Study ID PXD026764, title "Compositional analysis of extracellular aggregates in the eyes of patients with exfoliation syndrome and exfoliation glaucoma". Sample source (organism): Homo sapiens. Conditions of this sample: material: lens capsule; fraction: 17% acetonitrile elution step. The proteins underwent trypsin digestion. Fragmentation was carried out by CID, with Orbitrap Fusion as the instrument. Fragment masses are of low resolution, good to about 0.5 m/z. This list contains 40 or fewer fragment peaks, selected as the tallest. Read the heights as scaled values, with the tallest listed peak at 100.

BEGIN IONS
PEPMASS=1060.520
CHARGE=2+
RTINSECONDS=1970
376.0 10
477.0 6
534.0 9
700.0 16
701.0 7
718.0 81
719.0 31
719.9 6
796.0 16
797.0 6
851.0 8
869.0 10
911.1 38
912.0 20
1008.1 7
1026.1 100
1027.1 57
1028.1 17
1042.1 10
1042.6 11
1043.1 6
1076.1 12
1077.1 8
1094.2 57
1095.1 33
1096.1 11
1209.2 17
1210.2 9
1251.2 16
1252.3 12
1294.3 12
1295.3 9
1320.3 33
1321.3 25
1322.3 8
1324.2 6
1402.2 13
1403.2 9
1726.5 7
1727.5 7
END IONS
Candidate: (tmt)-HSQTIDDPQC(triox)PSGTK(tmt) (probable)
Modified residues: a TMT 6/10/11-plex tag on the N-terminus, trioxidation on C10 and a TMT 6/10/11-plex tag on K15; Calculated monoisotopic mass: 2119.0257 Da; Source protein: Collagen alpha-1(IV) chain (COL4A1, P02462); Protein positions: 1451-1465; Species: Homo sapiens; Residues the ladder does not order: H1-I5, P8-Q9, P11-S12
Ions assigned: b7 at 1026.1; y5 at 718.0; b7 13C at 1027.1; y8 at 1094.2; b6 at 911.1; y8 13C at 1095.1; y5 13C at 719.0; b6 13C at 912.0; y9 at 1209.2; y5-18 at 700.0; b9 at 1251.2; b5 at 796.0; b10 at 1402.2; y8-18 at 1076.1; b9 13C at 1252.3; y6 at 869.0; y1 at 376.0; y9 13C at 1210.2; y3 at 534.0; b10 13C at 1403.2; y6-18 at 851.0; b7-18 at 1008.1; b14-18 at 1726.5; y10 at 1324.2; b5 13C at 797.0; y2 at 477.0